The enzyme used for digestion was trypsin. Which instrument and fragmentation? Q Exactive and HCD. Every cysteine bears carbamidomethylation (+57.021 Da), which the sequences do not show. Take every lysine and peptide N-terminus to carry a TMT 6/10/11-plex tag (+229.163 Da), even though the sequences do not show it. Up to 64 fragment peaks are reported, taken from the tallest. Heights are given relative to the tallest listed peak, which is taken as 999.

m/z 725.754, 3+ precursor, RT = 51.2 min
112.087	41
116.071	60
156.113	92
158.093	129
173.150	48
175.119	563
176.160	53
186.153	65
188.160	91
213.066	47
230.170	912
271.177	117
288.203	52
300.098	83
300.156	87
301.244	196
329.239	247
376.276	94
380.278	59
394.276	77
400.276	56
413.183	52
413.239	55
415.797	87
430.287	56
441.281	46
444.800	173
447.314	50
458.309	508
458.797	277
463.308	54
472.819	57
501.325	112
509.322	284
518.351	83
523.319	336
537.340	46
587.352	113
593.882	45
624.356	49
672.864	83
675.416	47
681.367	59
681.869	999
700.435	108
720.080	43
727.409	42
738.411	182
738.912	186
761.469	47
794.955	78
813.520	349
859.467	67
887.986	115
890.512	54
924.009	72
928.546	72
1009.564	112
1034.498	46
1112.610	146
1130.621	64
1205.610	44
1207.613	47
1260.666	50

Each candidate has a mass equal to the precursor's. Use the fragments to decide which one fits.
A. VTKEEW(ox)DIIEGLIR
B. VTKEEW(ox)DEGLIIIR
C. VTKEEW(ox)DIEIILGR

A, peptide VTKEEW(ox)DIIEGLIR. Tally of matched b and y ions: 20 for A, 14 for B and 16 for C.

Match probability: 90%
Fragment matches:
- b7++, 681.87
- tag ion, 230.17
- y1, 175.12
- y4, 458.31
- y7, 813.52
- b5++, 523.32
- b4++, 458.80
- b1, 329.24
- a1, 301.24
- b8++ isotope, 738.91
- b8++, 738.41
- y9-H2O, 1112.61
- y1-NH3, 158.09
- y2-NH3, 271.18
- b11++, 887.99
- y5, 587.35
- y6, 700.44
- int(IEG), 300.16
- b7-H2O++, 672.86
- b9++, 794.96
- b3++, 394.28
- y13++, 924.01
- y8, 928.55
- b10++, 859.47
- y9, 1130.62
- b2, 430.29
- int(IIEG), 413.24
- y2, 288.20
- b6++, 624.36
- y4-NH3, 441.28
- precursor-NH3+++, 720.08
- immonium R-NH3, 112.09